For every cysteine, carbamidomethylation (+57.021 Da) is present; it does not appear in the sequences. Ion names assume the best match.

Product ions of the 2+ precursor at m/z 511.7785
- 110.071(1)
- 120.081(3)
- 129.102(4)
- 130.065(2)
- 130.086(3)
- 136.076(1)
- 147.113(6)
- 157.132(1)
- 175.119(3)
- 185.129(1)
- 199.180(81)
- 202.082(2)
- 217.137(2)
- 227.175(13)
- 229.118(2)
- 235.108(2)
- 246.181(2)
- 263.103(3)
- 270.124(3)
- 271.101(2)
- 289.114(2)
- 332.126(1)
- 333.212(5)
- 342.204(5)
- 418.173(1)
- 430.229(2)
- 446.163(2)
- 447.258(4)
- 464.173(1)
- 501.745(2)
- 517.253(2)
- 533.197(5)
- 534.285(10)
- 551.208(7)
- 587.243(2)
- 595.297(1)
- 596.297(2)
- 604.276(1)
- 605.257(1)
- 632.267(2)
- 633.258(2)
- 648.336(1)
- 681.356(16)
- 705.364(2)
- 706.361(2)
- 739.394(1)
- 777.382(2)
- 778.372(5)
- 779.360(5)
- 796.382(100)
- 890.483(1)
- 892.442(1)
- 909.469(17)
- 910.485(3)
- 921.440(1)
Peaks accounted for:
ion	m/z
y1 +K	147.11
y2 +V	246.18
y3 +S	333.21
y4 +N	447.26
y5 +S	534.29
y6 +F	681.36
y7 +D	796.38
y8 +I	909.47
b2 +LI	227.18
b3 +D	342.20
b7	777.38
y1-H2O	129.10
y1-NH3	130.09
y4-NH3	430.23
y5-NH3	517.25
y7-H2O	778.37
y7-NH3	779.36
y8-NH3	892.44
a2	199.18
int(SN)	202.08
int(ID)	229.12
int(FS)	235.11
int(DF)	263.10
int(SNS-H2O)	271.10
int(SNS)	289.11
int(DFSN)	464.17
immonium F	120.08
Best hit: LIDFSNSVK, probability 99%
Modifications: none
Calculated mass: 1021.5444 Da
Mass error: -1.9 ppm
Backbone bonds with an ion: 8 of 8
Residues whose order the peaks leave open: none

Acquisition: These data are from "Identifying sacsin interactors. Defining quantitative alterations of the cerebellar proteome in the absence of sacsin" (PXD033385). Species in the dataset: Homo sapiens and Mus musculus. Sample details: strain: C57BL/6; material: cerebellum; genotype: wild type; extract: whole tissue lysate (8 M urea); method: Orbitrap Exploris 480. The sample was digested using trypsin. Fragmentation technique: HCD.